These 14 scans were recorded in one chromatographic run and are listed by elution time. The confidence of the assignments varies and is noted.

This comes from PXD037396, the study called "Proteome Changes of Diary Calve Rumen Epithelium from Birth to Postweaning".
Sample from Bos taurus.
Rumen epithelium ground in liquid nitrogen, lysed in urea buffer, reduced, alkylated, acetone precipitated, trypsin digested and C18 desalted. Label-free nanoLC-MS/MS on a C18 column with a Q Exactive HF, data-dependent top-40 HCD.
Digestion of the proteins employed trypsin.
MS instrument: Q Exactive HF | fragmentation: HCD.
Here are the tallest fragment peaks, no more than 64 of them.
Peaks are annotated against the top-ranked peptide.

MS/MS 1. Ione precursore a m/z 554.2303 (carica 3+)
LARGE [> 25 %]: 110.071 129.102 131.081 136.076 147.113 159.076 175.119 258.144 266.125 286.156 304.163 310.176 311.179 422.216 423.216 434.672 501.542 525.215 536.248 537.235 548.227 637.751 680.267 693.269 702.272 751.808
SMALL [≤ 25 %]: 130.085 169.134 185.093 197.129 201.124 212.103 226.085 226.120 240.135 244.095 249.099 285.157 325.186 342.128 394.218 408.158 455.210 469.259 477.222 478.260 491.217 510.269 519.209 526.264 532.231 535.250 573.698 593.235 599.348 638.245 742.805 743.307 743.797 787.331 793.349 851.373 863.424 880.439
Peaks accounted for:
175.119	y1 +R
304.163	y2 +E
593.235	y4 +C(cam)E
680.267	y5 +S
793.349	y6 +L
573.698	y9²⁺ +GE(ca)E
637.751	y10²⁺ +K
702.272	y11²⁺ +E
751.808	y12²⁺ +V
501.542	y12³⁺
787.331	y13²⁺ +A
159.076	b2 +SA
258.144	b3 +V
434.672	b8²⁺
491.217	b9²⁺ +L
743.797	b13²⁺
286.156	y2-H2O
693.269	y11-H2O²⁺
742.805	y12-H2O²⁺
743.307	y12-NH3²⁺
240.135	b3-H2O
131.081	a2
548.227	p-H2O³⁺
Rank 1: SAVEKGEELSC(cam)EER, carrying a calcium ion in place of two protons (+37.947 Da) at an undetermined site
Match probability: 0.90
Measured neutral mass: 1659.669 Da

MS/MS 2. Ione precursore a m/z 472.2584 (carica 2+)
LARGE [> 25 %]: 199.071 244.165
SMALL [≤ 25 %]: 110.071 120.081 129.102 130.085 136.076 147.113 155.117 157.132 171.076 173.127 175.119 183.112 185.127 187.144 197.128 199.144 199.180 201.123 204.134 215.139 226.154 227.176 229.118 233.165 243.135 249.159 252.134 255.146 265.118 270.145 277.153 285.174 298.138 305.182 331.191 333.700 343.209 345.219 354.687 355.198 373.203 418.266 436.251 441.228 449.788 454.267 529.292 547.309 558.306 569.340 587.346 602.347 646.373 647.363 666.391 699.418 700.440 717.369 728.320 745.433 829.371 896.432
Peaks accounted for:
147.113	y1 +K
204.134	y2 +G
305.182	y3 +T
418.266	y4 +I
547.309	y5 +E
646.373	y6 +V
745.433	y7 +V
199.071	b2 +(+26)-DG
298.138	b3 +V
129.102	y1-H2O
130.085	y1-NH3
201.123	y4-NH3²⁺
529.292	y5-H2O
171.076	a2
270.145	a3
Rank 1: (+26)-DGVVEITGK
Match probability: 0.85
Calculated monoisotopic mass: 942.5022 Da
Intensity explained: 29%
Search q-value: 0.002
Measured neutral mass: 942.502 Da
Order not fixed by the main ion series: D1-G2

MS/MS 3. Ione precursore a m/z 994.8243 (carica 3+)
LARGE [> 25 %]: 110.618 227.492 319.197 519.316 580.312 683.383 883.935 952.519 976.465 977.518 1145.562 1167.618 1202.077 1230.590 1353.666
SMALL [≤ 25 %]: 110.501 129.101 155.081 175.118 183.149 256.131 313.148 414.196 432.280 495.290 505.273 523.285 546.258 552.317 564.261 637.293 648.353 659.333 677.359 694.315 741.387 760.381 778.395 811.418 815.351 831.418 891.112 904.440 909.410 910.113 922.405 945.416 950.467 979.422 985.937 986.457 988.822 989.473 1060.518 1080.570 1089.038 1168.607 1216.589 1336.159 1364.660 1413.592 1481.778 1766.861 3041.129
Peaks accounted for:
175.118	y1 +R
683.383	y7
952.519	y10 +P(ox)GV
1080.570	y12 +GA
1167.618	y13 +S
1353.666	y15 +GE
1481.778	y16 +K
741.387	y16²⁺
1766.861	y19 +P(ox)GD
883.935	y19²⁺
976.465	y21²⁺ +GQ
1060.518	y23²⁺ +PA
1089.038	y24²⁺ +G
1145.562	y25²⁺ +P(ox)
1202.077	y26²⁺ +P(ox)
1230.590	y27²⁺ +G
155.081	b2 +GP
256.131	b3 +T
313.148	b4 +G
523.285	b6 +PI
580.312	b7 +G
1216.589	b14
505.273	b6-H2O
495.290	a6
988.822	p-H2O³⁺
414.196	internal P(ox)GDK
Rank 1: GPTGPIGP(ox)P(ox)GPAGQP(ox)GDKGESGAP(ox)GVP(ox)GIAGPR
Match probability: 0.70
Measured neutral mass: 2981.451 Da

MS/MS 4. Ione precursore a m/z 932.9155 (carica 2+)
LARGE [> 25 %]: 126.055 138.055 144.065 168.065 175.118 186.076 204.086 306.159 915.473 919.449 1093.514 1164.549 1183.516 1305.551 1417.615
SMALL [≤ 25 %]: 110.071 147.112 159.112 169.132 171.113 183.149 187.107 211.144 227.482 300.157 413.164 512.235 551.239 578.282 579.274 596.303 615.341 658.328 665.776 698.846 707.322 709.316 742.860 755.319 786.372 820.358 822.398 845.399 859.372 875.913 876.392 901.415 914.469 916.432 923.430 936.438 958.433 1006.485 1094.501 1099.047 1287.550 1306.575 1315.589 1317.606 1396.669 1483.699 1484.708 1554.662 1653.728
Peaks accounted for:
175.118	y1 +R
876.392	y7
1183.516	y10 +GYS
1417.615	y12 +PH
709.316	y12²⁺
171.113	b2 +VA
300.157	b3 +E
901.415	b8
859.372	y7-NH3
923.430	p-H2O²⁺
110.071	imm(H)
Rank 1: VAEFPHGYSSC(cam)DEIPR selected as M+1
Match probability: 0.65
Measured neutral mass: 1863.816 Da (M+1 peak)

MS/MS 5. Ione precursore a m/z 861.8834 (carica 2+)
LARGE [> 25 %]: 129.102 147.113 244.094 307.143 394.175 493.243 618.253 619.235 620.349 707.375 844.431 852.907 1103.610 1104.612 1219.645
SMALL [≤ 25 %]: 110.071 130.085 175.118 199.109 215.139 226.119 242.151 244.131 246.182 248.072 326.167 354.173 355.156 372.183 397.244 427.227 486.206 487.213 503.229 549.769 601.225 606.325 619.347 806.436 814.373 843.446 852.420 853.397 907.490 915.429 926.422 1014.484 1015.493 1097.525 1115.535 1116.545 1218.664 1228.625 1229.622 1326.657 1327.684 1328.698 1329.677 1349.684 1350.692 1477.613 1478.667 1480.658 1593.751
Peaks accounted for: none made
Rank 1: no peptide assigned
Measured neutral mass: 1721.752 Da

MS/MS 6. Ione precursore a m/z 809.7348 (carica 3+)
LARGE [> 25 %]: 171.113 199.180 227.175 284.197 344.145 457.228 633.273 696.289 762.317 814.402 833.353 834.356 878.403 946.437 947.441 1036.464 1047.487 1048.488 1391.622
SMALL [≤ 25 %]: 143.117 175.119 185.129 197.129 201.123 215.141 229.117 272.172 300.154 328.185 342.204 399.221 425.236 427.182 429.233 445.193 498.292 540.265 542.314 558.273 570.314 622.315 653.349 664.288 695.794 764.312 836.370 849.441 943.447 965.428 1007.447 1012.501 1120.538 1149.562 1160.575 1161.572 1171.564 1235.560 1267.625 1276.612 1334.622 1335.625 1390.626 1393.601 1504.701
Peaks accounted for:
175.119	y1 +R
622.315	y6
849.441	y9 +GGL
1012.501	y10 +Y
1267.625	y13 +PSA
201.123	b2 +IS
Rank 1: ISSVLAGGSC(cam)RAPSAYGGLSVSSSR selected as M+1
Match probability: 0.60
Measured neutral mass: 2426.183 Da (M+1 peak)

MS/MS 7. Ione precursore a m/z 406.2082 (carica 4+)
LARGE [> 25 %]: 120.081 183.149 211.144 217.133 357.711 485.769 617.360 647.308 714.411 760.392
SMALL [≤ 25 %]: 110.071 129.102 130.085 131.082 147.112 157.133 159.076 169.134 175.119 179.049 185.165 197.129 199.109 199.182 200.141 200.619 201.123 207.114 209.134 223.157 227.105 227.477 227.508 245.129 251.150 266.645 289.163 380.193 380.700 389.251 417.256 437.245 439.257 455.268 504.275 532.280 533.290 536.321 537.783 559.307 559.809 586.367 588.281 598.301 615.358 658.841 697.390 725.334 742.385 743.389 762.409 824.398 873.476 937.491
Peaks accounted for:
147.112	y1 +K
588.281	y5
725.334	y6 +H
824.398	y7 +V
937.491	y8 +L
537.783	y9²⁺ +H
658.841	y11²⁺ +EL
129.102	y1-H2O
130.085	y1-NH3
200.141	y2-H2O
201.123	y2-NH3
207.114	a2
110.071	imm(H)
120.081	imm(F)
Rank 1: FSAELHLVHWN(-nh3)SAK
Match probability: 0.70
Measured neutral mass: 1620.804 Da

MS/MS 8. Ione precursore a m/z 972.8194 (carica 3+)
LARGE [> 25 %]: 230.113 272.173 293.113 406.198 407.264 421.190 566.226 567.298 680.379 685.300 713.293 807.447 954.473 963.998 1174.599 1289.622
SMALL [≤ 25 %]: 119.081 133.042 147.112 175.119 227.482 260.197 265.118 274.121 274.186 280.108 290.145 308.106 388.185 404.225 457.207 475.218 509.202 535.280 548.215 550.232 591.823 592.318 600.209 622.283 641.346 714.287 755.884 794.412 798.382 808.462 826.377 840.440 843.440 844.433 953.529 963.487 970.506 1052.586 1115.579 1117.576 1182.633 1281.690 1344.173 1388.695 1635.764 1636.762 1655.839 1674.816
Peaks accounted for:
175.119	y1 +R
274.186	y2 +V
807.447	y7
404.225	y7²⁺
970.506	y8 +Y
1117.576	y9 +F
1174.599	y10 +G
1289.622	y11 +N(deam)
1388.695	y12 +V
1635.764	y14 +C(cam)S
1344.173	y23²⁺
230.113	b2 +TQ
535.280	b9²⁺
1182.633	b10 +L
591.823	b10²⁺
1281.690	b11 +V
755.884	b13-H2O²⁺
133.042	imm(C(cam))
1636.762	y14 iso1
Rank 1: TQPLQHHNLLVC(cam)SVN(deam)GFYPGHIEVR
Match probability: 0.99
Chemical formula: C130H198N38O37S
Calculated monoisotopic mass: 2915.4501 Da
Intensity explained: 28%
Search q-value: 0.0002
Measured neutral mass: 2915.436 Da
Order not fixed by the main ion series: T1-Q2, P3-L9, C12-S13, P19-E23

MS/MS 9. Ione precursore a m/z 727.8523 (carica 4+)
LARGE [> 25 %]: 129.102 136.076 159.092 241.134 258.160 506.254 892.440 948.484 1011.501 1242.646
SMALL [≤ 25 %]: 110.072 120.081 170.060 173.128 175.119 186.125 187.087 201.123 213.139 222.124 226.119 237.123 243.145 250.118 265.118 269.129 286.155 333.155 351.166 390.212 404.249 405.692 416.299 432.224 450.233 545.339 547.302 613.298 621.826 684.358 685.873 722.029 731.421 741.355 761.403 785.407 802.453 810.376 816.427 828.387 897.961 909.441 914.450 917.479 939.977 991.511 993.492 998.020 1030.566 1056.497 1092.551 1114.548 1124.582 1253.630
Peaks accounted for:
404.249	y4
761.403	y7 +DEI
892.440	y8 +M
991.511	y9 +V
1092.551	y10 +T
186.125	b2 +GK
129.102	y1-H2O
201.123	y2-NH3
110.072	imm(H)
120.081	imm(F)
136.076	imm(Y)
Rank 1: GKPVYHFGNTSTFSEYTVMDEISVAK selected as M+1
Match probability: 0.55
Measured neutral mass: 2907.380 Da (M+1 peak)

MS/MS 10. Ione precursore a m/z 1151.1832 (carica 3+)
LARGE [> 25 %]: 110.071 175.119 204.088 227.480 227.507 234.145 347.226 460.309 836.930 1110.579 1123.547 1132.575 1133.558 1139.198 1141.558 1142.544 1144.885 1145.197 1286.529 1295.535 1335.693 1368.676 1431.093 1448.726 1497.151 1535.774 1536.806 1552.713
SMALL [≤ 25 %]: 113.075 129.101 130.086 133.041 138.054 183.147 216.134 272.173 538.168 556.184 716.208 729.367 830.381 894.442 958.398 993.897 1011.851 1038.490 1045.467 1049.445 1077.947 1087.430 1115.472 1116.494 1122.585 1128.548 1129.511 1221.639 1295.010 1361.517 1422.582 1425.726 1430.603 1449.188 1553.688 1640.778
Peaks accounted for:
234.145	y2 +SK
347.226	y3 +I
460.309	y4 +L
1221.639	y13
1335.693	y15 +GG
836.930	y18²⁺ +HSL
1110.579	y23²⁺
1368.676	y27²⁺
556.184	b4
716.208	b5 +C(cam)
1087.430	b18²⁺
1295.535	b24²⁺
129.101	y1-H2O
130.086	y1-NH3
216.134	y2-H2O
538.168	b4-H2O
1286.529	b24-H2O²⁺
1431.093	b27-H2O²⁺
1145.197	p-H2O³⁺
110.071	imm(H)
133.041	imm(C(cam))
Rank 1: EC(cam)EHC(cam)DC(cam)LQGFQ(deam)LTHSLGGGTGSGMGTLLISK
Match probability: 0.60
Alternatives: EC(cam)EHC(cam)DC(cam)LQ(deam)GFQLTHSLGGGTGSGMGTLLISK (prob. 0.20)
The fragments leave the site open.
Measured neutral mass: 3450.528 Da

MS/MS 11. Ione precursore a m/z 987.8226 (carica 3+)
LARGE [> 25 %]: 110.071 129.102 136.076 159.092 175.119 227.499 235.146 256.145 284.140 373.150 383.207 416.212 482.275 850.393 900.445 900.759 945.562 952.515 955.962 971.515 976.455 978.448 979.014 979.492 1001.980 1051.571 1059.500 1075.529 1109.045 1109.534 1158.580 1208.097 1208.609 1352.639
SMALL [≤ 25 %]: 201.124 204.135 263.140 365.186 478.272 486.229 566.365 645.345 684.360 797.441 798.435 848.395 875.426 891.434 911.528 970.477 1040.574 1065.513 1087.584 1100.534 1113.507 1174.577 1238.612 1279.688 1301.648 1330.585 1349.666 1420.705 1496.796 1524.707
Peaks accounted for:
204.135	y2 +GK
416.212	y4 +PN(deam)
645.345	y6 +TK
875.426	y8 +DD
976.455	y9 +T
1075.529	y10 +V
1238.612	y11 +Y
1352.639	y12 +N
955.962	y17²⁺
1174.577	y22²⁺
373.150	b3 +GEW
486.229	b4 +I
952.515	b9
1279.688	b12 +VID
129.102	y1-H2O
136.076	imm(Y)
159.092	imm(W)
Rank 1: GEWIKPGAIVIDC(cam)GINYVTDDTKPN(deam)GK
Match probability: 0.95
Chemical formula: C131H205N33O43S
Calculated monoisotopic mass: 2960.4590 Da
Intensity explained: 27%
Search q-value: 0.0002
Measured neutral mass: 2960.446 Da
Order not fixed by the main ion series: G1-W3, P6-I9, I11-D12, C13-I15, T22-K23, P24-N25, G26-K27

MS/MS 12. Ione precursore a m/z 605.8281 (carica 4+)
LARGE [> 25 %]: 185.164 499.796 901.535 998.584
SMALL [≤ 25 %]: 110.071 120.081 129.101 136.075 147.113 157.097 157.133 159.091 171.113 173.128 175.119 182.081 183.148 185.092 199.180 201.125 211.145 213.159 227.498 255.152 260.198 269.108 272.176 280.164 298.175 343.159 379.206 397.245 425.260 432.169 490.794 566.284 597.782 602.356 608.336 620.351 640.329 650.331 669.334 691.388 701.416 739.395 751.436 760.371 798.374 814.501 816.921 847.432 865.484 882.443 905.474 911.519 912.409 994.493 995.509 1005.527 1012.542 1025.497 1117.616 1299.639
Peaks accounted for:
182.081	y1 +Y
905.474	y7
1117.616	y9 +LV
816.921	y13²⁺
379.206	b3 +LQH
620.351	b5 +LQ
691.388	b6 +A
901.535	b8 +PL
1012.542	y17-H2O²⁺
110.071	imm(H)
136.075	imm(Y)
159.091	imm(W)
Rank 1: LQHLQAPLSWELVRPHIYGY
Match probability: 0.75
Measured neutral mass: 2419.283 Da

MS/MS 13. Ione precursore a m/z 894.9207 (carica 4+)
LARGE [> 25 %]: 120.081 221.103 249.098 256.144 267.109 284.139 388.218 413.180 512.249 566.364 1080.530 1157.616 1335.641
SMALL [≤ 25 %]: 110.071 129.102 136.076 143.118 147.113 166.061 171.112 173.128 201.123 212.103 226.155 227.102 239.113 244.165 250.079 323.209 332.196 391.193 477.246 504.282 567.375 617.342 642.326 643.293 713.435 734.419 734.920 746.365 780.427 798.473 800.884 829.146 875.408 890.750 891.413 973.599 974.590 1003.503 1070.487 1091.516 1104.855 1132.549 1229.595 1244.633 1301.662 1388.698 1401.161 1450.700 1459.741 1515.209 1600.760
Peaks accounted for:
147.113	y1 +K
746.365	y7
875.408	y8 +E
1003.503	y9 +K
1132.549	y10 +E
1600.760	y14
800.884	y14²⁺
1091.516	y18²⁺
1229.595	y20²⁺ +LY
1335.641	y22²⁺ +PD
890.750	y22³⁺
267.109	b2 +EH
129.102	y1-H2O
249.098	b2-H2O
239.113	a2
110.071	imm(H)
120.081	imm(F)
136.076	imm(Y)
Rank 1: EHPWE(-h2o)VM(ox)PDLYFYRDPEEIEKEEQAAAEK
Match probability: 0.20
Alternatives: EHP(ox)WE(-h2o)VMPDLYFYRDPEEIEKEEQAAAEK (prob. 0.10)
The fragments leave the site open.
Measured neutral mass: 3575.654 Da

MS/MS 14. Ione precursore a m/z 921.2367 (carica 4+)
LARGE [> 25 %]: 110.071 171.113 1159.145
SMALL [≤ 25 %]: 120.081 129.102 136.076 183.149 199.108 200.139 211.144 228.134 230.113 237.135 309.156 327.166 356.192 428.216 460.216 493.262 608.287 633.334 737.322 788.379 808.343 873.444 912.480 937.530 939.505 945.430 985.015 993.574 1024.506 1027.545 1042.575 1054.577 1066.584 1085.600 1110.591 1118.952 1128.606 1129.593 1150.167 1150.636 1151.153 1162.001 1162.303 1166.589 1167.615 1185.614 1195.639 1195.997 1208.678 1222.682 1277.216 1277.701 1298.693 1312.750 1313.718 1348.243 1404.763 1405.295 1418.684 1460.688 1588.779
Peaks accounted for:
788.379	y7
1460.688	y13
1588.779	y14 +K
985.015	y18²⁺
228.134	b2 +NL
356.192	b3 +Q
129.102	y1-H2O
1151.153	b20-H2O²⁺
200.139	a2
110.071	imm(H)
120.081	imm(F)
136.076	imm(Y)
Rank 1: NLQLDYVDLYIIHIPVALKPGEELFPKDEN(deam)GK
Match probability: 0.50
Measured neutral mass: 3680.918 Da